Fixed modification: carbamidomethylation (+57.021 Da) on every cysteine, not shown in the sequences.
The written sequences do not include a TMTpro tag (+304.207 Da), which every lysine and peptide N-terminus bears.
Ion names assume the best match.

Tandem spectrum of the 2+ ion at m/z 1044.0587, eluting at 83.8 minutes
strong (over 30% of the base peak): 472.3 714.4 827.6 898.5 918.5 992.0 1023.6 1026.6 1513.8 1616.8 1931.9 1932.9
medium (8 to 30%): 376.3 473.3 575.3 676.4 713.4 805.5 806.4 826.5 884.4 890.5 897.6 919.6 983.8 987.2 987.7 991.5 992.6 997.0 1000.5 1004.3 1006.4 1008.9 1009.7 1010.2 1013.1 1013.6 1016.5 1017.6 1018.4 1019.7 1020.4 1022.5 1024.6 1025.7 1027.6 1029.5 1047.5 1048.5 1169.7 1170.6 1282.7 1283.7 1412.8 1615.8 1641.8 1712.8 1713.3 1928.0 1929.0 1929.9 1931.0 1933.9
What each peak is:
472.3	y4
1169.7	y10
1282.7	y11 +L
376.3	b1 +A
575.3	b3 +AQ
676.4	b4 +T
805.5	b5 +E
918.5	b6 +L
1047.5	b7 +E
1615.8	b12
1022.5	y9-18
1023.6	y9-17
1029.5	b7-18
890.5	a6
1019.7	a7
473.3	y4 M+1
919.6	b6 M+1
1024.6	y9-17 M+1
Candidate: AAQTELEPGLWDSPLR 85%; or something else 15%
Calculated monoisotopic mass: 2086.1020 Da
Share of listed intensity explained: 28%
Precursor neutral mass: 2086.103 Da
Order not shown by the fragments: A2-Q3, P8-D12, S13-R16

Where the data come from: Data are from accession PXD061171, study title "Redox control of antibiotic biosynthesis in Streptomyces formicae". This one is from Streptomyces formicae. The sample: material: whole-cell biomass; medium: SFM agar; time: 5 days growth. Proteolysis was carried out with trypsin. Fragment spectra were generated by CID and measured on Orbitrap Eclipse. Fragment m/z values are accurate only to about 0.5.